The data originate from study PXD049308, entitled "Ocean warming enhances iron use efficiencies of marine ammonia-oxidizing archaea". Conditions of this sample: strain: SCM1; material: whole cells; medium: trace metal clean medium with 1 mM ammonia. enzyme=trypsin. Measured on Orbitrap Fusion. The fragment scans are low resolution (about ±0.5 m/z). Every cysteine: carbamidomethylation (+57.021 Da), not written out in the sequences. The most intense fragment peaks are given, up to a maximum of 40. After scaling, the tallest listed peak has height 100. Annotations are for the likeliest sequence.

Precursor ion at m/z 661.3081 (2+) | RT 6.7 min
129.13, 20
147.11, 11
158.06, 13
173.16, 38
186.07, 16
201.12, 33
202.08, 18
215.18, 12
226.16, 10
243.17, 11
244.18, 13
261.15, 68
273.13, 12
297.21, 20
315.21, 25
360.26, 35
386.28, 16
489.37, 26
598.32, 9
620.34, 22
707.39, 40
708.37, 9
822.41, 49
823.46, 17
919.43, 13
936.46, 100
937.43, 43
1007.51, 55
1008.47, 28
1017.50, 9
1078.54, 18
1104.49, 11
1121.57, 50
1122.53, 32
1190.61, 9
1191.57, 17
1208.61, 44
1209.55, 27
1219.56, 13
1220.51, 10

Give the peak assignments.
y1-H2O at 129.13, y1 at 147.11, a2 at 173.16, b2 at 201.12, y2-H2O at 243.17, y2-NH3 at 244.18, y2 at 261.15, b3-H2O at 297.21, b3 at 315.21, y3 at 360.26, b4 at 386.28, y4 at 489.37, b6-NH3 at 598.32, y5 at 620.34, y6 at 707.39, y6 M+1 at 708.37, y7 at 822.41, y7 M+1 at 823.46, y8-NH3 at 919.43, y8 at 936.46, y8 M+1 at 937.43, y9 at 1007.51, y9 M+1 at 1008.47, y10-NH3 at 1104.49, y10 at 1121.57, y10 M+1 at 1122.53, y11-H2O at 1190.61, y11-NH3 at 1191.57, y11 at 1208.61, y11 M+1 at 1209.55

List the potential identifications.
1) LSNANDSMEVNK (high)

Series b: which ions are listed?
b2, b3 and b4.

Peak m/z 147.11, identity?
The ion observed at m/z 147.11 is y1. It represents the last residue (K), charge 1+.

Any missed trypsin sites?
It has none.

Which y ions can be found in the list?
y1, y2, y3, y4, y5, y6, y7, y8, y9, y10 and y11.